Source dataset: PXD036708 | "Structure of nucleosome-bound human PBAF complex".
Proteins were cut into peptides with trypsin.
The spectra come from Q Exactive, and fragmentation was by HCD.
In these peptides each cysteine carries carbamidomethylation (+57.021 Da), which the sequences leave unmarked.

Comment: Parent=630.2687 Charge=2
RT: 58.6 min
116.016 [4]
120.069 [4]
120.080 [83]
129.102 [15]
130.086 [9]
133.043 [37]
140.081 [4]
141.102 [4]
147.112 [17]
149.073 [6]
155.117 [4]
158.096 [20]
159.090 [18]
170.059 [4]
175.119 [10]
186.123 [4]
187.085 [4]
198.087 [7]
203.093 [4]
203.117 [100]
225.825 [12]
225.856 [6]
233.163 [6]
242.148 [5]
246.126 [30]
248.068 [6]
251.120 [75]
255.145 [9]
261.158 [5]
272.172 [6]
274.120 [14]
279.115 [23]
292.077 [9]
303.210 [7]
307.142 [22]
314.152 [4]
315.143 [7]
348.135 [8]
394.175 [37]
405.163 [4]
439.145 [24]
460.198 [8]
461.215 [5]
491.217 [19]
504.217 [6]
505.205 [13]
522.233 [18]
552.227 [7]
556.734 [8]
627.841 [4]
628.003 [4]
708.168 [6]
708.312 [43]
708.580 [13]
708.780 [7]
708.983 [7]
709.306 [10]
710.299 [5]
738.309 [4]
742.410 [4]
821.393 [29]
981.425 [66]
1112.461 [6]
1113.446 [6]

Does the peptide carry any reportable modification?
No, nothing to report.

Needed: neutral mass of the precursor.
Using (m/z − 1.00728) × 2, the mass is 1258.523 Da.

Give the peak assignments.
147.11 is y1 +K; 307.14 is y2 +C; 394.18 is y3 +S; 522.23 is y4 +Q; 708.31 is y5 +W; 821.39 is y6 +L; 981.43 is y7 +C; 491.22 is y7^2+; 1112.46 is y8 +M; 556.73 is y8^2+; 279.12 is b2 +FM; 439.15 is b3 +C; 552.23 is b4 +L; 738.31 is b5 +W; 129.10 is y1-18; 130.09 is y1-17; 504.22 is y4-18; 505.21 is y4-17; 251.12 is a2; 246.13 is internal CL-28; 248.07 is internal SC; 274.12 is internal CL; 292.08 is internal MC; 315.14 is internal WQ; 405.16 is internal MCL; 460.20 is internal CLW; 120.08 is immonium F; 133.04 is immonium C(cam); 159.09 is immonium W

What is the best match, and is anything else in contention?
FMCLWQSCK - firm

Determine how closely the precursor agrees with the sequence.
The deviation from the calculated m/z of 630.2721 is -5.4 ppm.

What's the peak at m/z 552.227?
m/z 552.227 is b4: the first 4 residues (FMCL), charge 1+.